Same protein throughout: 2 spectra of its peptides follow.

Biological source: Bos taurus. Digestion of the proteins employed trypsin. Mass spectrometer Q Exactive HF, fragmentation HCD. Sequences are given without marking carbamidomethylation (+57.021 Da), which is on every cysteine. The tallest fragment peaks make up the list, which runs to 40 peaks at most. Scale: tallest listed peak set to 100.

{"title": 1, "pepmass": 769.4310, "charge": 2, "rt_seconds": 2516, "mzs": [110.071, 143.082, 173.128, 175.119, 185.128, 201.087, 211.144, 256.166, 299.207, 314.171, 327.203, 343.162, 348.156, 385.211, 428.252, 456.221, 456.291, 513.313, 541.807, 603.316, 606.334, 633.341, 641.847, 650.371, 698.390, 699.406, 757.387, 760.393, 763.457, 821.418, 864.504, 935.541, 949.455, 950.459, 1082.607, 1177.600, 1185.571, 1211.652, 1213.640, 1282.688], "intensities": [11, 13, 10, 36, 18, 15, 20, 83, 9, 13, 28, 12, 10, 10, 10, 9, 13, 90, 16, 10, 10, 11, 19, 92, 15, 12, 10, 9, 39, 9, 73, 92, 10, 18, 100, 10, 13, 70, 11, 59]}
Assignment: AALAEFATLHGPALR
Match confidence: 99%
Also possible: nothing close
Peak identities:
110.071,imm H
143.082,b2
175.119,y1
185.128,internal AL
201.087,internal AE
256.166,b3
299.207,a4
314.171,internal LAE
327.203,b4
348.156,internal AEF
385.211,internal ALAE
456.291,y4
513.313,y5
541.807,y10++
603.316,b6
606.334,y11++
633.341,y6-NH3
641.847,y12++
650.371,y6
698.390,y13++
757.387,b8-H2O
763.457,y7
864.504,y8
935.541,y9
1082.607,y10
1211.652,y11
1282.688,y12

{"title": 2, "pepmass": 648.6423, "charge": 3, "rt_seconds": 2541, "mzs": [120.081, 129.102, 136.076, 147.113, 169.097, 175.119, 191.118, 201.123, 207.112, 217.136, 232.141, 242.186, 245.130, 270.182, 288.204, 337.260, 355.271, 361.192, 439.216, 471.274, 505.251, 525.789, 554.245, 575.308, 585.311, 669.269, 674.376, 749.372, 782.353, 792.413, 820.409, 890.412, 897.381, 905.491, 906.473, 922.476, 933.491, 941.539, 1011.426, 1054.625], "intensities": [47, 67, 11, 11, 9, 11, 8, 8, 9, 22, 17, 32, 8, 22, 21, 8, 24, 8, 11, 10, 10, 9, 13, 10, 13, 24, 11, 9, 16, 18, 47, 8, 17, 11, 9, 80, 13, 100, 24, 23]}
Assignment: FSNRPFALNDLDDYEK
Match confidence: 99%
Also possible: nothing close
Peak identities:
120.081,imm F
129.102,y1-H2O
136.076,imm Y
147.113,y1
207.112,a2
439.216,y3
505.251,b4
554.245,y4
669.269,y5
749.372,b6
782.353,y6
792.413,a7
820.409,b7
897.381,y7
933.491,b8
1011.426,y8

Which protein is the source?
Tubulin tyrosine ligase like 12 (TTLL12, Q08E58).

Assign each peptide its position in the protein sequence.
AALAEFATLHGPALR (36-50), FSNRPFALNDLDDYEK (506-521).

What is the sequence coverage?
5% of the sequence (31 out of 655 residues).